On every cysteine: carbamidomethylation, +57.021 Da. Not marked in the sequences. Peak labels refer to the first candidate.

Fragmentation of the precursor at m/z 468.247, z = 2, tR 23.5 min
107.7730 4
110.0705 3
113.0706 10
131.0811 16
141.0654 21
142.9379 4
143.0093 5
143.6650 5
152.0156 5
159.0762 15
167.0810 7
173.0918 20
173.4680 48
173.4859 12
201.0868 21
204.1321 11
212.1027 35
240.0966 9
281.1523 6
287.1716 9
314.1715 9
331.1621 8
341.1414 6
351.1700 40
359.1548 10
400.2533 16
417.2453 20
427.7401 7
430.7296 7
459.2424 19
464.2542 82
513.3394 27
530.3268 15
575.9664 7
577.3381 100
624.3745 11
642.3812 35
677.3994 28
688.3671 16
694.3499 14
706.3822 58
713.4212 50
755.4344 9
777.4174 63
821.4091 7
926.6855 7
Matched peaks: y2 204.1321, y3 351.1700, y4 464.2542, y5 577.3381, y6 706.3822, y7 777.4174, b2 159.0762, b4 359.1548, y3-CH4SO 287.1716, y4-CH4SO 400.2533, y5-CH4SO 513.3394, y6-CH4SO 642.3812, y6-H2O 688.3671, y7-CH4SO 713.4212, y8-H2O++ 430.7296, b2-H2O 141.0654, b3-H2O 212.1027, b4-H2O 341.1414, a2 131.0811, a4 331.1621, precursor-H2O++ 459.2424, TA internal 173.0918, AE internal 201.0868, AEI internal 314.1715
Assignment: GTAEILM[Oxidation]GK
Confidence: very strong, 99%
Elemental formula: C39H70N10O14S
Explained intensity: 74%
Cleavages seen: 6 of 8
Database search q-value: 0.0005
Measured neutral mass: 934.479 Da
Order not fixed by the main ion series: G1-T2, G8-K9

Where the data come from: The material is from Schizosaccharomyces japonicus. Sample details: material: vegetative cells; genotype: parental strain (untagged); treatment: no bait (parental control); extract: streptavidin enrichment of biotinylated proteins. Peptides were generated by digestion with trypsin. Mass spectrometer: Orbitrap Fusion. Fragmentation method: HCD.